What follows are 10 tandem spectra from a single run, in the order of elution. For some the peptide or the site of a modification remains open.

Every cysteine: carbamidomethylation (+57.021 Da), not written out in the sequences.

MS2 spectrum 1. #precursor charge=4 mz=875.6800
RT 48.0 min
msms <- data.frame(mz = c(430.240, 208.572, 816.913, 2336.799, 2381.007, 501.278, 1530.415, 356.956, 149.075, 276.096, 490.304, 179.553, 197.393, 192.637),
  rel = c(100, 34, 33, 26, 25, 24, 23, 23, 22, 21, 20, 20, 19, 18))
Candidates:
- M(ox)QTDKPFDQTTISLQMGTNKGASQAGMLAPGTR selected as M+2 | doubtful
- MQTDKPFDQTTISLQMGTNKGASQAGM(ox)LAPGTR selected as M+2 | doubtful
Localization is not certain.
Observed mass: 3498.691 Da (M+2 peak)
What each peak is for the leading candidate: 276.096 -> b_2; 430.240 -> y_4; 501.278 -> y_5

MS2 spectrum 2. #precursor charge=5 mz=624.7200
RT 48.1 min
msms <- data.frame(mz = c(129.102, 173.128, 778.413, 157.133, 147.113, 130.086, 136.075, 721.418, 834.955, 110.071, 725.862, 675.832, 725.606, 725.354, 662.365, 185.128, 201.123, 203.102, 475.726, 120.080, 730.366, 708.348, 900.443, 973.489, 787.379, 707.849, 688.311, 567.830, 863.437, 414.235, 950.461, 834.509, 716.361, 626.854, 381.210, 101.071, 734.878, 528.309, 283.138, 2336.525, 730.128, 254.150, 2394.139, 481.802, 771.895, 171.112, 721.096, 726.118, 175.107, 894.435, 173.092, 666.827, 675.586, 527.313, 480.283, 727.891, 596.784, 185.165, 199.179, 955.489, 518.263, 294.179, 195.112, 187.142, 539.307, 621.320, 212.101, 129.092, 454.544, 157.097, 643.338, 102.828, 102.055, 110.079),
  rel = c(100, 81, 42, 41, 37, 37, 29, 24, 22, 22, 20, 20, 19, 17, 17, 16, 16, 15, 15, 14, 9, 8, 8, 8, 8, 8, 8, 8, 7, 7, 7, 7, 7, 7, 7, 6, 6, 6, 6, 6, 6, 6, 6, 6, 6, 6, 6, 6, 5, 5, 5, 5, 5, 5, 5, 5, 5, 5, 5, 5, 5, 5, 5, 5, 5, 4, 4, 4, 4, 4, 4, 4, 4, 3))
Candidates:
- ALNDHHVYLEGTLLKPNMVTAGHACTKK selected as M+1 | leaning
- ALNDHHVYLEGTLLKPN(deam)MVTAGHACTKK | doubtful
The extra dalton could be deamidation or an isotope peak.
Observed mass: 3118.564 Da (M+1 peak)
What each peak is for the leading candidate: 102.055 -> immonium E; 110.071 -> immonium H; 129.102 -> y_1-H2O; 130.086 -> y_1-NH3; 136.075 -> immonium Y; 147.113 -> y_1; 157.133 -> a_2; 185.128 -> b_2; 475.726 -> b_8++; 596.784 -> b_10++; 666.827 -> b_12-H2O++; 675.832 -> b_12++; 688.311 -> b_6; 707.849 -> y_13++; 708.348 -> y_13++ isotope; 771.895 -> y_14++; 787.379 -> b_7; 955.489 -> y_9-H2O; 973.489 -> y_9

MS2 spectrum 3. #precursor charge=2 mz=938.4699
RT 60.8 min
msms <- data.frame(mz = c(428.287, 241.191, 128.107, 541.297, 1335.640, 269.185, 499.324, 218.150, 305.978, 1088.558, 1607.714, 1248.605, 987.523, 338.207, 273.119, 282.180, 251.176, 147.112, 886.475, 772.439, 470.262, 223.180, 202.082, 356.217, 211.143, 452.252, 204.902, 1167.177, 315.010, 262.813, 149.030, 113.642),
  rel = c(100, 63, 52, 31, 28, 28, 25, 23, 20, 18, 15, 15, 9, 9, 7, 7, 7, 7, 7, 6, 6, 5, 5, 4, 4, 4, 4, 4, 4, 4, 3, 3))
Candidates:
- (ac)-IISNASCTTNCLAPLAK | fairly confident
Chemical formula: C78H134N22O27S2; Calculated monoisotopic mass: 1874.9230 Da; Protein match: Glyceraldehyde-3-phosphate dehydrogenase (GAPDH, P04406); Observed mass: 1874.925 Da
What each peak is: 128.107 -> a_1; 147.112 -> y_1; 202.082 -> internal SN; 211.143 -> internal PL; 218.150 -> y_2; 241.191 -> a_2; 251.176 -> b_2-H2O; 269.185 -> b_2; 273.119 -> internal SNA; 282.180 -> internal LAP; 338.207 -> b_3-H2O; 356.217 -> b_3; 428.287 -> y_4; 452.252 -> b_4-H2O; 470.262 -> b_4; 499.324 -> y_5; 541.297 -> b_5; 772.439 -> y_7; 886.475 -> y_8; 987.523 -> y_9; 1088.558 -> y_10; 1248.605 -> y_11; 1335.640 -> y_12

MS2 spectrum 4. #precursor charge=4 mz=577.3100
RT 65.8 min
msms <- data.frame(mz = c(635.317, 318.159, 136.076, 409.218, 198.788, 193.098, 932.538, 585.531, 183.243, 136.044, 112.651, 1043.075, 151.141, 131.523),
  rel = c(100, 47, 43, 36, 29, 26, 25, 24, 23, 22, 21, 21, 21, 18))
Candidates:
- YSEGIKHVLQTFGPIPEFSR selected as M+1 | tentative
Observed mass: 2305.211 Da (M+1 peak)
What each peak is: 136.076 -> immonium Y; 318.159 -> y_5++; 409.218 -> y_3; 635.317 -> y_5

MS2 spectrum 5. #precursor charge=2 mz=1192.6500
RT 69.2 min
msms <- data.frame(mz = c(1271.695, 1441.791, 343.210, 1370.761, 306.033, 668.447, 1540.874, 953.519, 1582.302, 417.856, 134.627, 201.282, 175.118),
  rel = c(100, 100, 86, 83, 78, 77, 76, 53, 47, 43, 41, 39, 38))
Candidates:
- GIIEMADLVAVTKSDGDLIVPAR selected as M+1 | fairly confident
Chemical formula: C104H179N27O34S; Calculated monoisotopic mass: 2382.2828 Da; Protein match: Methylmalonic aciduria type A protein, mitochondrial (MMAA, Q8IVH4); Observed mass: 2383.285 Da (M+1 peak)
What each peak is: 175.118 -> y_1; 343.210 -> y_3; 668.447 -> y_6; 1271.695 -> y_12; 1370.761 -> y_13; 1441.791 -> y_14; 1540.874 -> y_15

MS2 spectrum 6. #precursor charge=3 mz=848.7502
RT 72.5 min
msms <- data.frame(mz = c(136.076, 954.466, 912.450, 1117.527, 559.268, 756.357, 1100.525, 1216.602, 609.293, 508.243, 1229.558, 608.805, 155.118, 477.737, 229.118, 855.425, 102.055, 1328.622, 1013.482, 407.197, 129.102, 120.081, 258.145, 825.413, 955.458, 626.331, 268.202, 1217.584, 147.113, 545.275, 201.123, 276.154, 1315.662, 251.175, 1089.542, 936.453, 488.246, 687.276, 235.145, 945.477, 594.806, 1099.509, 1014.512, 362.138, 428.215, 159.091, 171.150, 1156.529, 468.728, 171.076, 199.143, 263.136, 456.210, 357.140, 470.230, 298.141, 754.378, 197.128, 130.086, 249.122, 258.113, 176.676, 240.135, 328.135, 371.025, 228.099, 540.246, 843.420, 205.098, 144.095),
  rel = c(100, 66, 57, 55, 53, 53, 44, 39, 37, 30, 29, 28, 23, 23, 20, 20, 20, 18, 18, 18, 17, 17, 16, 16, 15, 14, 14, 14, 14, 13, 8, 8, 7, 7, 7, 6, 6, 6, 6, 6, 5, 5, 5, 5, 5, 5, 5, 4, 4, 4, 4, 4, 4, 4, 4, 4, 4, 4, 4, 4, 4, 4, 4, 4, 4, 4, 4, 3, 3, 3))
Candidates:
- (+26)-IKWGDAGAEYVVESTGVFTTMEK | leaning
Observed mass: 2543.229 Da
What each peak is: 102.055 -> immonium E; 120.081 -> immonium F; 129.102 -> y_1-H2O; 130.086 -> y_1-NH3; 136.076 -> immonium Y; 147.113 -> y_1; 159.091 -> immonium W; 171.150 -> internal VV-CO; 199.143 -> internal VV; 201.123 -> internal VE-CO; 229.118 -> internal VE; 235.145 -> internal YV-CO; 249.122 -> internal FT; 251.175 -> b_2-NH3; 258.145 -> y_2-H2O; 263.136 -> internal YV; 268.202 -> b_2; 276.154 -> y_2; 362.138 -> internal TME; 407.197 -> y_3; 428.215 -> y_7++; 468.728 -> b_9-H2O++; 477.737 -> b_9++; 508.243 -> y_4; 559.268 -> b_10++; 608.805 -> b_11++; 609.293 -> y_5; 626.331 -> b_5; 754.378 -> b_7; 756.357 -> y_6; 825.413 -> b_8; 855.425 -> y_7; 912.450 -> y_8; 936.453 -> b_9-H2O; 954.466 -> b_9; 1013.482 -> y_9; 1099.509 -> b_10-H2O; 1100.525 -> y_10; 1117.527 -> b_10; 1216.602 -> b_11; 1229.558 -> y_11; 1315.662 -> b_12; 1328.622 -> y_12

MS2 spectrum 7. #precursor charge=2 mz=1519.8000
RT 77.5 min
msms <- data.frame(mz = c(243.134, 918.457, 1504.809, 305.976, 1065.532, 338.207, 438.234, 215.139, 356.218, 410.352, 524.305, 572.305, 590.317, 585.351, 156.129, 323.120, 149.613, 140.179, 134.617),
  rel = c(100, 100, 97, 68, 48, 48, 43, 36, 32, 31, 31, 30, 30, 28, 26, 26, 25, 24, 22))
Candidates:
- EILFSVDSSINQSIGGVILFHETLYQK selected as M+1 | leaning
- EILFSVDSSIN(deam)QSIGGVILFHETLYQK | doubtful
The extra dalton could be deamidation or an isotope peak.
Protein match: Fructose-bisphosphate aldolase B (ALDOB, P05062); Observed mass: 3037.585 Da (M+1 peak)
What each peak is for the leading candidate: 215.139 -> a_2; 243.134 -> b_2; 338.207 -> b_3-H2O; 356.218 -> b_3; 438.234 -> y_3; 572.305 -> b_5-H2O; 590.317 -> b_5; 918.457 -> y_7; 1065.532 -> y_8; 1504.809 -> y_13

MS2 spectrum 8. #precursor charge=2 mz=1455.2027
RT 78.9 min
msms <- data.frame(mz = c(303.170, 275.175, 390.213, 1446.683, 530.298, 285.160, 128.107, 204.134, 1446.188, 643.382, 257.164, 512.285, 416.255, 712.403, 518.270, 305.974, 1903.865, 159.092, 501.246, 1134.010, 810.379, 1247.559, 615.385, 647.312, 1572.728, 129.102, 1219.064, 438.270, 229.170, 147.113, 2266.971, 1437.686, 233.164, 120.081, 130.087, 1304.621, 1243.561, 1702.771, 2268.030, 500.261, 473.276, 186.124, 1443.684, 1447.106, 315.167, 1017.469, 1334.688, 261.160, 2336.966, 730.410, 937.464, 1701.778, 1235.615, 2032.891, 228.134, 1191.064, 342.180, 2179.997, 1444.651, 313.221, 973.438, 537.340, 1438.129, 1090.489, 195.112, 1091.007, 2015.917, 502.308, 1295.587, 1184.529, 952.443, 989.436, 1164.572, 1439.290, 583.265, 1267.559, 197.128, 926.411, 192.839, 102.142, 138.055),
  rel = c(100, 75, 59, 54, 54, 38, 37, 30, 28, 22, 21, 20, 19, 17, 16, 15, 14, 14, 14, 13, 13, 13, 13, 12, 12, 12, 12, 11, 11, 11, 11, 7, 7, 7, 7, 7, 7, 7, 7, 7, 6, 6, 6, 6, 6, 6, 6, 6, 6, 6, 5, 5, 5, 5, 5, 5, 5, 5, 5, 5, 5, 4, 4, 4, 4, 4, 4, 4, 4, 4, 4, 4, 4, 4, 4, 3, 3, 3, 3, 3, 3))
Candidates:
- (ac)-LFIGGLSFETTEESLRNYYEQWGK | fairly confident
Chemical formula: C134H193N31O42; Calculated monoisotopic mass: 2908.3919 Da; Protein match: Heterogeneous nuclear ribonucleoproteins A2/B1 (HNRNPA2B1, P22626); Observed mass: 2908.391 Da
What each peak is: 120.081 -> immonium F; 128.107 -> a_1; 129.102 -> y_1-H2O; 130.087 -> y_1-NH3; 147.113 -> y_1; 159.092 -> immonium W; 186.124 -> y_2-H2O; 204.134 -> y_2; 228.134 -> internal IGG; 233.164 -> internal FI-CO; 261.160 -> internal FI; 275.175 -> a_2; 285.160 -> b_2-H2O; 303.170 -> b_2; 315.167 -> internal GGLS; 390.213 -> y_3; 416.255 -> b_3; 473.276 -> b_4; 500.261 -> y_4-H2O; 501.246 -> y_4-NH3; 512.285 -> b_5-H2O; 518.270 -> y_4; 530.298 -> b_5; 615.385 -> a_6; 643.382 -> b_6; 647.312 -> y_5; 712.403 -> b_7-H2O; 730.410 -> b_7; 810.379 -> y_6; 952.443 -> y_15++; 973.438 -> y_7; 1090.489 -> y_17++; 1134.010 -> y_18++; 1219.064 -> y_20++; 1247.559 -> y_21++; 1295.587 -> y_22-NH3++; 1443.684 -> y_11; 1446.188 -> p-H2O++; 1446.683 -> p-NH3++; 1572.728 -> y_12; 1701.778 -> y_13; 1702.771 -> y_13 isotope; 1903.865 -> y_15; 2015.917 -> y_16-NH3; 2032.891 -> y_16; 2179.997 -> y_17

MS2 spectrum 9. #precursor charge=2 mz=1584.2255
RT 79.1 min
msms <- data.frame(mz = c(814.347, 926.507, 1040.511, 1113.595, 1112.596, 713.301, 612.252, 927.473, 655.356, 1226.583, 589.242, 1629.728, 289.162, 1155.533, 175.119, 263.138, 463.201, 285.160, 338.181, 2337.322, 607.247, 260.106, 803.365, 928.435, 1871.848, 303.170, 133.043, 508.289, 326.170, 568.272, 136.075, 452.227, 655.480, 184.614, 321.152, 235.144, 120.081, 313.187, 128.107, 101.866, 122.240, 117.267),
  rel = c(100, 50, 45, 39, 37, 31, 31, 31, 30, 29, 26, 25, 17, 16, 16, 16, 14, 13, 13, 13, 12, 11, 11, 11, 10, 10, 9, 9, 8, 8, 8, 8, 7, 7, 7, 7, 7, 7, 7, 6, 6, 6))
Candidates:
- (ac)-LFCSGPVSSATFLESCGVADLITTCYGGR | fairly confident
Chemical formula: C136H211N35O46S3; Calculated monoisotopic mass: 3166.4410 Da; Protein match: Glycerol-3-phosphate dehydrogenase [NAD(+)], cytoplasmic (GPD1, P21695); Observed mass: 3166.436 Da
What each peak is: 120.081 -> immonium F; 128.107 -> a_1; 133.043 -> immonium C(cam); 136.075 -> immonium Y; 175.119 -> y_1; 285.160 -> b_2-H2O; 289.162 -> y_3; 303.170 -> b_2; 452.227 -> y_4; 463.201 -> b_3; 589.242 -> b_5-H2O; 607.247 -> b_5; 612.252 -> y_5; 713.301 -> y_6; 803.365 -> b_7; 814.347 -> y_7; 1040.511 -> y_9; 1155.533 -> y_10; 1226.583 -> y_11; 1629.728 -> y_15; 1871.848 -> y_17

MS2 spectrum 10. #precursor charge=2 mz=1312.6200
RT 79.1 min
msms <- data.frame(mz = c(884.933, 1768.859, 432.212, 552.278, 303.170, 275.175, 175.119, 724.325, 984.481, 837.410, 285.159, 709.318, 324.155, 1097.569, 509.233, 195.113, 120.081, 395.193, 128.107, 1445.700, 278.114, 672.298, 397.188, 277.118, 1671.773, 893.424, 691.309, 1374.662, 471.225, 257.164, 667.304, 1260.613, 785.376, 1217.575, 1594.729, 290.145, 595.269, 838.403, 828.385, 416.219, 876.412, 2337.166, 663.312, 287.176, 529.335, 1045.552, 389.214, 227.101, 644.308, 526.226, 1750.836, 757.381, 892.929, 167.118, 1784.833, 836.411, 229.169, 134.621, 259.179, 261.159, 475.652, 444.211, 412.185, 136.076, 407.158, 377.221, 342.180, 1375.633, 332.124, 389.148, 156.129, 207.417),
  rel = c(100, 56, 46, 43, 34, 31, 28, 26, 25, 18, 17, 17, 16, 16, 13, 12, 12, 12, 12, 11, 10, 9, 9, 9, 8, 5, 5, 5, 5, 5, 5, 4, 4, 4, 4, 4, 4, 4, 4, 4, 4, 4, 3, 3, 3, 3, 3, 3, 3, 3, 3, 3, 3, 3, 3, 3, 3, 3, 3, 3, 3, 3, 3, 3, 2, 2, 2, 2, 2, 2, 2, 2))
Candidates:
- (ac)-LFEYGGFPPEANYLFLGDYVDR | fairly confident
Chemical formula: C126H170N26O36; Calculated monoisotopic mass: 2623.2271 Da; Protein match: Serine/threonine-protein phosphatase PP1-beta catalytic subunit (PPP1CB, P62140); Observed mass: 2623.225 Da
What each peak is: 120.081 -> immonium F; 128.107 -> a_1; 136.076 -> immonium Y; 167.118 -> internal PP-CO; 175.119 -> y_1; 195.113 -> internal PP; 227.101 -> internal PE; 261.159 -> internal LF; 275.175 -> a_2; 277.118 -> internal FE; 278.114 -> internal NY; 285.159 -> b_2-H2O; 290.145 -> y_2; 303.170 -> b_2; 324.155 -> internal PPE; 342.180 -> internal FPP; 389.214 -> y_3; 395.193 -> internal PPEA; 407.158 -> internal EYGG; 412.185 -> internal PEAN; 432.212 -> b_3; 471.225 -> internal FPPE; 509.233 -> internal PPEAN; 552.278 -> y_4; 595.269 -> b_4; 667.304 -> y_5; 672.298 -> internal PPEANY; 691.309 -> b_6-H2O; 709.318 -> b_6; 724.325 -> y_6; 836.411 -> y_14++; 837.410 -> y_7; 876.412 -> y_15-NH3++; 884.933 -> y_15++; 984.481 -> y_8; 1097.569 -> y_9; 1260.613 -> y_10; 1374.662 -> y_11; 1445.700 -> y_12; 1671.773 -> y_14; 1750.836 -> y_15-H2O; 1768.859 -> y_15

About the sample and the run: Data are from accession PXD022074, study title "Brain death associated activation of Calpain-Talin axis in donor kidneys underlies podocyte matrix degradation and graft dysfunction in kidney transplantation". The sample under study is from Homo sapiens. Recorded for this sample: run type: fraction series; material: kidney cortex biopsy, pooled; fraction: gel slice 16. Proteins were subjected to digestion with trypsin. The data come from Q Exactive HF.